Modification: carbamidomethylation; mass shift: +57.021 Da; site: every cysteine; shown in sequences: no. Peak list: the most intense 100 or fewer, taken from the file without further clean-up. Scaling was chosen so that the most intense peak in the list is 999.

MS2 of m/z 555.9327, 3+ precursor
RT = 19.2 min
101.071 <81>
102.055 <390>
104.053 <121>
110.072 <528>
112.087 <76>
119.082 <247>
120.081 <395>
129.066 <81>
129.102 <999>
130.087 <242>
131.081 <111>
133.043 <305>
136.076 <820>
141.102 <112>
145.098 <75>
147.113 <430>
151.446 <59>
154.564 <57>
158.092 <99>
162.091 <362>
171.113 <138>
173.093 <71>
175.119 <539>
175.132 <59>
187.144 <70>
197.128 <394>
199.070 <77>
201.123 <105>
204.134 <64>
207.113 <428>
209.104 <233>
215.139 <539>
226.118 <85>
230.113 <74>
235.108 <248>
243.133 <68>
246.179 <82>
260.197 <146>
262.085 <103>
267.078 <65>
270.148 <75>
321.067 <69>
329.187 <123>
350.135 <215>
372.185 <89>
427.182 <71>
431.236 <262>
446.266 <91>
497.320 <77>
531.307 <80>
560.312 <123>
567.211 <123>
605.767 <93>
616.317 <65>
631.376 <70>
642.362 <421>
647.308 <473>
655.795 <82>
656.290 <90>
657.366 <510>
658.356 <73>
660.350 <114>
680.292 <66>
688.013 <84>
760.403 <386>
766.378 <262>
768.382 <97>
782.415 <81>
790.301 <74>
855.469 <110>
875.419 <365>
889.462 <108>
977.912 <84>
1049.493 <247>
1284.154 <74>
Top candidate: ELLTCCEEGKGEIK
Probability correct: 0.50
Other contenders: ELLTCCEEGKGELK (0.50)
These differ only by I and L, which have the same mass.
Neutral mass: 1664.776 Da
Fragment ions (first sequence): 147.113 -> y1, 260.197 -> y2, 446.266 -> y4, 631.376 -> y6, 889.462 -> y8, 1049.493 -> y9, 655.795 -> y11++, 243.133 -> b2, 129.102 -> y1-H2O, 130.087 -> y1-NH3, 102.055 -> a1, 215.139 -> a2, 133.043 -> C(cam) immonium

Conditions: Organism of origin: Homo sapiens. The sample: strain: primary human umbilical vein endothelial cells (HUVEC); material: cells; extract: nuclear protein fraction; treatment: untreated control; method: Q Exactive, data-dependent label-free. Digestion of the proteins employed trypsin. Fragmented by HCD.